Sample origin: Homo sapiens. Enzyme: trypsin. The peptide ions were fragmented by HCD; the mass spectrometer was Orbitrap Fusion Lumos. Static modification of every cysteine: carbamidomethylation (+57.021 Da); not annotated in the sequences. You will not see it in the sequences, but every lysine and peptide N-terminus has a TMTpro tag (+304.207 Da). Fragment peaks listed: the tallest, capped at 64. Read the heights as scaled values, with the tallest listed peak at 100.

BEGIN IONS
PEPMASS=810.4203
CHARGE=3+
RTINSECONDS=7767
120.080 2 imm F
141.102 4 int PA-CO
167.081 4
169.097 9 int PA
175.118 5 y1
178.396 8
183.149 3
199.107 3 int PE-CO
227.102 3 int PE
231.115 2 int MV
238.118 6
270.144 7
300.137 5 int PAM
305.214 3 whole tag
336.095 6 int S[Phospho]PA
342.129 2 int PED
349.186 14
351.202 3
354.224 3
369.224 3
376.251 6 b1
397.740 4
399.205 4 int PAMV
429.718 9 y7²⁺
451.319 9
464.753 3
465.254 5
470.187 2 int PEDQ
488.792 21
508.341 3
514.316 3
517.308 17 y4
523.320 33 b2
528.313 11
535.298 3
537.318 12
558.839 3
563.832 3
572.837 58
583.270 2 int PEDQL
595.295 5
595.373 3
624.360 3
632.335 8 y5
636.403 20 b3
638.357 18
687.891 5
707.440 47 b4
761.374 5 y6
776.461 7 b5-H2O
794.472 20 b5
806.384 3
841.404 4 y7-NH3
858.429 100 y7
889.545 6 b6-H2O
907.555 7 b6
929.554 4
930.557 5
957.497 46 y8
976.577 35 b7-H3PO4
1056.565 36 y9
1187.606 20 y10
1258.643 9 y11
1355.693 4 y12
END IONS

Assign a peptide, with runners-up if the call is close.
1) AFLASLS[Phospho]PAMVVPEDQLTR | high, 99%

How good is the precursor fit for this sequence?
The theoretical value, m/z 810.4205, yields a relative error of -0.3 ppm.

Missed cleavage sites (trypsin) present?
No site was missed.